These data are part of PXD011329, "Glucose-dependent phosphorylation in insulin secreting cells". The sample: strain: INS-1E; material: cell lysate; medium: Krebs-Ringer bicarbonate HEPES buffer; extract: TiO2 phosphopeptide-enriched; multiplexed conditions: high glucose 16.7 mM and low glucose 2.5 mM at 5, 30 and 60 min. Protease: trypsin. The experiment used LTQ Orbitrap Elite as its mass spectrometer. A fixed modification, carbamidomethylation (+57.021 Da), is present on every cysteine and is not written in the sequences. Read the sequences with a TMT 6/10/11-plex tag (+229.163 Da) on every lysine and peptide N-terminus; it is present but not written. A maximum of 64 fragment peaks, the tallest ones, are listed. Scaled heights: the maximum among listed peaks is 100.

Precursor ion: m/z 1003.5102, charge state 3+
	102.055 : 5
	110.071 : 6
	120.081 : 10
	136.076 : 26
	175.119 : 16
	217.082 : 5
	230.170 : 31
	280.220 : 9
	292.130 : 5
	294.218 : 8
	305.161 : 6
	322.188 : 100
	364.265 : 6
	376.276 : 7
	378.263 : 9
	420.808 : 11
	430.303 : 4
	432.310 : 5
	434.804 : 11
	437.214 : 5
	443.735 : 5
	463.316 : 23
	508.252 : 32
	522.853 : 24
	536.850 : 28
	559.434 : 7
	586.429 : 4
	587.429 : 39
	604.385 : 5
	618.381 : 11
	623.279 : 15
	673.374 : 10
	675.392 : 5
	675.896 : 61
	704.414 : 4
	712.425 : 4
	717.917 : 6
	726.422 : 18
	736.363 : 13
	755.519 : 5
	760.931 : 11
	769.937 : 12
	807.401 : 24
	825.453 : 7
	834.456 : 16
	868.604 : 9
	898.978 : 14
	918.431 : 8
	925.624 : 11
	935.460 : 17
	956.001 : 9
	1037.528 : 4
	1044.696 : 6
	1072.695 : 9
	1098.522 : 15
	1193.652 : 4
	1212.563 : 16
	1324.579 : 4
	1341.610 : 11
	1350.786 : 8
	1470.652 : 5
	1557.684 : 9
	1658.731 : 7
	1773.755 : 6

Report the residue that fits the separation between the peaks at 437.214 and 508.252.
The peaks are 71.038 apart, matching alanine (A) with residue mass 71.037.

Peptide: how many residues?
The peptide has 22 residues.

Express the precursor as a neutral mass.
Multiplying (m/z − 1.00728) by 3 gives a neutral mass of 3007.509 Da.

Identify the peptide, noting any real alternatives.
KPALGFYDTSEENYQALDADFR
Estimated probability: 99%
Could also be: none

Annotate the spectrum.
y_1 = 175.119, y_2 = 322.188, y_3 = 437.214, y_4 = 508.252, y_5 = 623.279, y_6 = 736.363, y_7 = 807.401, y_8 = 935.460, y_9 = 1098.522, y_10 = 1212.563, y_11 = 1341.610, y_12 = 1470.652, y_13 = 1557.684, y_14 = 1658.731, y_15 = 1773.755, b_1 = 587.429, b_1++ = 294.218, b_3 = 755.519, b_3++ = 378.263, b_4 = 868.604, b_4++ = 434.804, b_5 = 925.624, b_5++ = 463.316, b_6 = 1072.695, b_6++ = 536.850, b_7++ = 618.381, b_8 = 1350.786, b_8++ = 675.896, b_9++ = 726.422, b_10++ = 769.937, b_11++ = 834.456, b_12++ = 898.978, b_13++ = 956.001, b_14++ = 1037.528, y_2-NH3 = 305.161, y_8-NH3 = 918.431, y_11-NH3 = 1324.579, b_10-H2O++ = 760.931, b_11-H2O++ = 825.453, a_1 = 559.434, a_6 = 1044.696, int(DT) = 217.082, int(YQ) = 292.130, imm. E = 102.055, imm. F = 120.081, imm. Y = 136.076, intact tag = 230.170

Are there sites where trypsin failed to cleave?
Zero.

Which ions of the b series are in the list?
b1, b3, b4, b5, b6, b7, b8, b9, b10, b11, b12, b13 and b14.